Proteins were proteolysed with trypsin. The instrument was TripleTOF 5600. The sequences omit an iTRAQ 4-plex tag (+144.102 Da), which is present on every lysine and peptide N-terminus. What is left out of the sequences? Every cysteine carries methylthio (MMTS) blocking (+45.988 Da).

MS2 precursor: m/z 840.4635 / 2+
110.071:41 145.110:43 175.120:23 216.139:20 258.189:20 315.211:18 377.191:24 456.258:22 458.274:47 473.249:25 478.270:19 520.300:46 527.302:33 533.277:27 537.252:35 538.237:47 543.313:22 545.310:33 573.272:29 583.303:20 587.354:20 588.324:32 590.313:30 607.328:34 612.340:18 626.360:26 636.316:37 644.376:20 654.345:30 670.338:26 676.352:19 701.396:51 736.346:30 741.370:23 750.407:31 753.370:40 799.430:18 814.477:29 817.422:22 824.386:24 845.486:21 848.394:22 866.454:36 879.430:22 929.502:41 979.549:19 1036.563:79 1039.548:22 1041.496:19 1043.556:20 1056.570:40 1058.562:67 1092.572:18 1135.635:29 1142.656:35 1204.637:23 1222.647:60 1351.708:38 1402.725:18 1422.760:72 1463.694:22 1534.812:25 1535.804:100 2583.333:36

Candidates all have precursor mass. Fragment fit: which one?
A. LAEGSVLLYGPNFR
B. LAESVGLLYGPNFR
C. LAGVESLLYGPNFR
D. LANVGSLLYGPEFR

Answer B: LAESVGLLYGPNFR.

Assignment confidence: 99%
Assignments:
- y1, 175.120
- y4, 533.277
- y5, 590.313
- y6, 753.370
- y7, 866.454
- y8, 979.549
- y9, 1036.563
- y10, 1135.635
- y11, 1222.647
- y12, 1351.708
- y12(2+), 676.352
- y13, 1422.760
- b1, 258.189
- b3, 458.274
- b4, 545.310
- b5, 644.376
- b6, 701.396
- b7, 814.477
- y5-NH3, 573.272
- y6-NH3, 736.346
- y11-H2O, 1204.637
- b4-H2O, 527.302
- b5-H2O, 626.360
- cleaved tag, 145.110